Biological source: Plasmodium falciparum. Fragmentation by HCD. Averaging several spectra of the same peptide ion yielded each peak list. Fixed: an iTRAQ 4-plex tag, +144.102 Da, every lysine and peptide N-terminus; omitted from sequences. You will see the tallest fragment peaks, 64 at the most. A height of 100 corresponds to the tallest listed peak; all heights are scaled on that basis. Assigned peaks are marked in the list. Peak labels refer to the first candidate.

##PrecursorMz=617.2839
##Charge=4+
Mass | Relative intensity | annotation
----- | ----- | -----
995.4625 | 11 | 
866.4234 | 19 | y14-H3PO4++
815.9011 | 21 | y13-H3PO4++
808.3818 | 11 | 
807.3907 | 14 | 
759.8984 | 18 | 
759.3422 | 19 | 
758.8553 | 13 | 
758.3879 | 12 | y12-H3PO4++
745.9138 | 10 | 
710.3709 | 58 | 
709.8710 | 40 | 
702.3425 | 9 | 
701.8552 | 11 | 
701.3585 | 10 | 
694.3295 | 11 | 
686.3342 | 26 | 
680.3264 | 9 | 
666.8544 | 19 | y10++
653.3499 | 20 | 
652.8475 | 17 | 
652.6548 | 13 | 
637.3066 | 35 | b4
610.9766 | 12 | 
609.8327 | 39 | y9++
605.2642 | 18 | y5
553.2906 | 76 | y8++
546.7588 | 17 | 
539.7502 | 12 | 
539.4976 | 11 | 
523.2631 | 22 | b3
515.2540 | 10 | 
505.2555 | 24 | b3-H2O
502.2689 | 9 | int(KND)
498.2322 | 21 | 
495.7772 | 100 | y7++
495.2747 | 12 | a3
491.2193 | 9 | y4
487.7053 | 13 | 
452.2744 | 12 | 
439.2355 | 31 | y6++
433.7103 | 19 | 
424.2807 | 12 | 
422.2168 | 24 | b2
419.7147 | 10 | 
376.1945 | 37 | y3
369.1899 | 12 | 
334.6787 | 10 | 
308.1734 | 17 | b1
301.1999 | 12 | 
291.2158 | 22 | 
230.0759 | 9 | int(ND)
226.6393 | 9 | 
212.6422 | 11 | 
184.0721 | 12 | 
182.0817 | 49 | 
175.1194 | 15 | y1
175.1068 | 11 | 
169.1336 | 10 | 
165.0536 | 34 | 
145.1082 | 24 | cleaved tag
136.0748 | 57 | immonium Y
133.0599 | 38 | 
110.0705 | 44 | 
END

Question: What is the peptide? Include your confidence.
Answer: YNTNTDS[Phospho]NNIDIKNDNSR [95%]

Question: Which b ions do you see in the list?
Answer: b1, b2, b3 and b4.